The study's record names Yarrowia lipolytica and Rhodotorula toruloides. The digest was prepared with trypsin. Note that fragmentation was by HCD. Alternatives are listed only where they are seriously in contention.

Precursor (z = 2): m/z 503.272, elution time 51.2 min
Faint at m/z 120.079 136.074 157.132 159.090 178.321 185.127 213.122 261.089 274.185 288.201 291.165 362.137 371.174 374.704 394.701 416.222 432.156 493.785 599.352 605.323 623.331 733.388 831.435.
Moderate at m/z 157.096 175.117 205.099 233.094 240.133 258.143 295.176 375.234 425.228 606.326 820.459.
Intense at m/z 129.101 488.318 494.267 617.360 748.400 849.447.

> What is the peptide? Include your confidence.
{"GVTMELTVR": 0.99}

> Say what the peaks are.
y(7)+	849.447
y(5)+	617.360
a(2)+	129.101
y(6)+	748.400
precursor-H2O++	494.267
y(4)+	488.318
b(2)+	157.096
int. TM-CO	205.099
b(3)+	258.143
y(3)+	375.234
int. TM	233.094
y(7)++	425.228
y(1)+	175.117
b(3)-H2O+	240.133
int. TME	362.137
y(6)++	374.704
y(7)-H2O++	416.222
y(5)-H2O+	599.352
b(4)-H2O+	371.174
int. ME	261.089
y(2)+	274.185

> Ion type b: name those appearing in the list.
b2 and b3.

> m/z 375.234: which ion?
m/z 375.234 is y(3)+: the last 3 residues (TVR), charge 1+.